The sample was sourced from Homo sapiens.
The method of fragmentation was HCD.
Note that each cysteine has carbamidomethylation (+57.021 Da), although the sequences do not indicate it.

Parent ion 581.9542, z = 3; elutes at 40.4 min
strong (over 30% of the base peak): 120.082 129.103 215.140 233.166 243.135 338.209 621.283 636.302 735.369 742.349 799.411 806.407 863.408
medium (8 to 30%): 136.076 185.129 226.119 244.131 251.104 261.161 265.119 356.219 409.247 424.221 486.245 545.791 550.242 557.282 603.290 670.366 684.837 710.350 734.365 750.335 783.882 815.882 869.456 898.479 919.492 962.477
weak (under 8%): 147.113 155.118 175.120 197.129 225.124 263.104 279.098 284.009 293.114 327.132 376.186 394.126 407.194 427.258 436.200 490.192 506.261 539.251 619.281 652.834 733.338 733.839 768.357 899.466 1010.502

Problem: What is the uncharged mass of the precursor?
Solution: A neutral mass of 1742.841 Da follows from (m/z − 1.00728) × 3.

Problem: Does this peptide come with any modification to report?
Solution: Yep: oxidation on M12.

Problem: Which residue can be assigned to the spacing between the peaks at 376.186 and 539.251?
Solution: The step is 163.065; tyrosine (Y) has residue mass 163.063 and matches it.

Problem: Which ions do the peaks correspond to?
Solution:
m/z 120.082: imm. F
m/z 136.076: imm. Y
m/z 175.120: y1
m/z 185.129: internal LA
m/z 215.140: internal EL-CO
m/z 225.124: internal EL-H2O
m/z 233.166: a2
m/z 243.135: internal EL
m/z 244.131: internal DK
m/z 251.104: internal DY-CO
m/z 261.161: b2
m/z 263.104: internal FD
m/z 279.098: internal DY
m/z 376.186: b3
m/z 394.126: internal DYD
m/z 407.194: internal YDK
m/z 436.200: y3
m/z 486.245: y4-CH4SO
m/z 506.261: internal YDKV
m/z 539.251: b4
m/z 545.791: y9^2+
m/z 550.242: y4
m/z 557.282: y5-CH4SO
m/z 621.283: y5
m/z 652.834: y11-CH4SO^2+
m/z 670.366: y6-CH4SO
m/z 684.837: y11^2+
m/z 710.350: y12-CH4SO^2+
m/z 733.338: y12-H2O^2+
m/z 733.839: y12-NH3^2+
m/z 734.365: y6
m/z 742.349: y12^2+
m/z 783.882: y13-CH4SO^2+
m/z 799.411: y7-CH4SO
m/z 815.882: y13^2+
m/z 863.408: y7
m/z 898.479: y8-CH4SO
m/z 962.477: y8

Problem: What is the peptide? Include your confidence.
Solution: LFDYDKVELANM[Oxidation]NR
Match probability: 0.99

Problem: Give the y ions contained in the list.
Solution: y1, y3, y4, y5, y6, y7, y8, y9, y11, y12 and y13.

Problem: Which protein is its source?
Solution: Ubiquitin-like modifier-activating enzyme 5 (UBA5, Q9GZZ9), residues 102 to 115.